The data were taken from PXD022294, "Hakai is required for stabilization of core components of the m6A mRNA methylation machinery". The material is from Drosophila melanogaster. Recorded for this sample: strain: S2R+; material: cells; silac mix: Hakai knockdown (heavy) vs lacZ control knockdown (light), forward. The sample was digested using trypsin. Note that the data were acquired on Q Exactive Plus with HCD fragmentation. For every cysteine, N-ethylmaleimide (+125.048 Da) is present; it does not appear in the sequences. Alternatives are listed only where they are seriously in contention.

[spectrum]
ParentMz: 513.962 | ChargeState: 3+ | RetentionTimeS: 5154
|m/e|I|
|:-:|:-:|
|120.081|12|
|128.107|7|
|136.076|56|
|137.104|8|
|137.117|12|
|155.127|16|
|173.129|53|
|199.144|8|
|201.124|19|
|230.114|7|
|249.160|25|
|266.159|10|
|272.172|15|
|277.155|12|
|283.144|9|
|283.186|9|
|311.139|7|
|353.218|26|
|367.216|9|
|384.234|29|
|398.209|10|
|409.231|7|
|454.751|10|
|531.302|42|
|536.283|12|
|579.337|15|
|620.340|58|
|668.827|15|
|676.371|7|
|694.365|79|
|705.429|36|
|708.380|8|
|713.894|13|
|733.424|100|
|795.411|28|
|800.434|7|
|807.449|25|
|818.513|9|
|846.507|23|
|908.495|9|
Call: IDR[Label:13C(6)15N(4)]PAGIIYFTQK[Label:13C(6)15N(2)]
How sure: 99%
Other contenders: none in contention
Cleavages seen: 8 of 12
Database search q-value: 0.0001
Protein: GH11341p (Rpn5, Q9V3Z4)
Location: 447-459
Organism: Drosophila melanogaster
Measured neutral mass: 1538.864 Da
Ion assignments:
120.081,F immonium
136.076,Y immonium
137.117,y1-H2O
155.127,y1
201.124,a2
230.114,TQ internal
249.160,IY-CO internal
277.155,IY internal
283.144,YF-CO internal
283.186,y2
311.139,YF internal
367.216,b7^2
384.234,y3
531.302,y4
620.340,b6
694.365,y5
705.429,a7
713.894,y12^2
733.424,b7
807.449,y6
818.513,a8
846.507,b8